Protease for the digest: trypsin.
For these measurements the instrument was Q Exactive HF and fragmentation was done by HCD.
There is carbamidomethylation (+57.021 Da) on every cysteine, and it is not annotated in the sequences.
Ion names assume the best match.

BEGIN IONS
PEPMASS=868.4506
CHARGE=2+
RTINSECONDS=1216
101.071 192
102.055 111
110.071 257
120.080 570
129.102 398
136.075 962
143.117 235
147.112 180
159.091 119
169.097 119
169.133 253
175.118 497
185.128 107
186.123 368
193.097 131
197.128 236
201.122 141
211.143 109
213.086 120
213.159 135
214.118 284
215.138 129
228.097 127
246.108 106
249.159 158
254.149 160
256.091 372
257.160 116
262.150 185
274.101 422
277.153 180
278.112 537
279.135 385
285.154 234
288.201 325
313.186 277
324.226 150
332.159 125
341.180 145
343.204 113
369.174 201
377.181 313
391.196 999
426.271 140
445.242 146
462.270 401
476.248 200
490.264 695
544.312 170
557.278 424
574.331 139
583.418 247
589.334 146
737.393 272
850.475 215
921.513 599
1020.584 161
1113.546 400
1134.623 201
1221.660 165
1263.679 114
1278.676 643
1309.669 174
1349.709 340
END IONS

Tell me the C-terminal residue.
Arginine (R)

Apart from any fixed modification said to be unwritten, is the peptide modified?
None to report.

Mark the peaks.
175.12 = y1 | 262.15 = y2 | 574.33 = y5 | 737.39 = y6 | 850.48 = y7 | 921.51 = y8 | 1020.58 = y9 | 1134.62 = y10 | 1221.66 = y11 | 1278.68 = y12 | 1349.71 = y13 | 274.10 = b3 | 256.09 = b3-H2O | 369.17 = b4-H2O | 246.11 = a3 | 285.15 = internal NVA | 313.19 = internal QAI | 476.25 = internal ALYQ | 101.07 = immonium Q | 136.08 = immonium Y

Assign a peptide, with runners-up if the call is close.
* DGTLAGSNVALYQAISR | 0.99

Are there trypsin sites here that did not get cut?
It has none.